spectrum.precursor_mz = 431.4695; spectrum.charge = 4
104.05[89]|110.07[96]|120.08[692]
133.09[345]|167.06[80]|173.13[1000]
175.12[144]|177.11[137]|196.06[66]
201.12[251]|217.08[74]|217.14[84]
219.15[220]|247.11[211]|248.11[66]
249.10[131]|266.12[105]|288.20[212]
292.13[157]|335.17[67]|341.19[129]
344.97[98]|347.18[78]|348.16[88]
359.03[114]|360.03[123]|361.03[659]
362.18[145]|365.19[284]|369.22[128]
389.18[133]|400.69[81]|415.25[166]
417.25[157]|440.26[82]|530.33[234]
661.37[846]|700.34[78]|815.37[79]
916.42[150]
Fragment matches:
imm M 104.05
imm H 110.07
imm F 120.08
b_2-H2O 248.11
b_2-NH3 249.10
b_2 266.12
y_3 341.19
b_3-H2O 347.18
b_3-NH3 348.16
b_3 365.19
y_4 440.26
y_6 700.34
y_7 815.37
y_8 916.42
Likeliest peptide: QHVPVFVTDEMVGHK (0.99)
Modified residues: none
Error: -4.1 ppm
Share of listed intensity explained: 27%
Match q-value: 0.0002

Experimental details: The digest was prepared with trypsin. Data were collected with HCD fragmentation on Q Exactive HF.